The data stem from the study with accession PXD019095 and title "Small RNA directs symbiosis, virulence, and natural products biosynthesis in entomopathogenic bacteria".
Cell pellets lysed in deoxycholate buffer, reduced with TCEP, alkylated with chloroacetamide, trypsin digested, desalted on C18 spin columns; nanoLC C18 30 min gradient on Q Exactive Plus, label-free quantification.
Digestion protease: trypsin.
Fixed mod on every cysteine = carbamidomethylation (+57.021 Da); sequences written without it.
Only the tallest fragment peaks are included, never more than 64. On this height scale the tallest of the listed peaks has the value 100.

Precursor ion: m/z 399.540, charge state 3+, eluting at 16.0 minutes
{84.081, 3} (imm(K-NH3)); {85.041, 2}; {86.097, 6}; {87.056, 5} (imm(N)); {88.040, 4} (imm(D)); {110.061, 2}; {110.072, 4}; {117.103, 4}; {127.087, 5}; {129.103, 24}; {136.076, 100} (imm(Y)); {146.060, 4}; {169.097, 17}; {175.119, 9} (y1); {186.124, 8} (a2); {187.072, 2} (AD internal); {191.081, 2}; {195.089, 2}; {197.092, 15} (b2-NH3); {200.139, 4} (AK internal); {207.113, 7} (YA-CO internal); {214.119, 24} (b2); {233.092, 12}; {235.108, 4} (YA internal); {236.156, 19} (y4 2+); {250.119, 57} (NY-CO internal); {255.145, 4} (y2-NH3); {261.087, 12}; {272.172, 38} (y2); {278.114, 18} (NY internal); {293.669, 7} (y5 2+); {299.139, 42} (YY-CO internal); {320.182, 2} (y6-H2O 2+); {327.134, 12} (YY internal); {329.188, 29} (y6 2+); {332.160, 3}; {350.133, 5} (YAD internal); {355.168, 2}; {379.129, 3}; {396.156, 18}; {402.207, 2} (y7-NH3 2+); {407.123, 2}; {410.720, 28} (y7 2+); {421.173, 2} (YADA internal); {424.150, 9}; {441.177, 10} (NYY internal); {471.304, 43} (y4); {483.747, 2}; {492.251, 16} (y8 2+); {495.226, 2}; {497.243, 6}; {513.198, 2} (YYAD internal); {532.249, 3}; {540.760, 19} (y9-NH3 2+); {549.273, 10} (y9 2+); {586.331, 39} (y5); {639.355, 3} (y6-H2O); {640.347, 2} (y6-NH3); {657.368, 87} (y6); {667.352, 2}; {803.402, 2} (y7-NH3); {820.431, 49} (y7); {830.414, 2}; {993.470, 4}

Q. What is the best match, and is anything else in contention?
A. VNYYADAKPR (firm)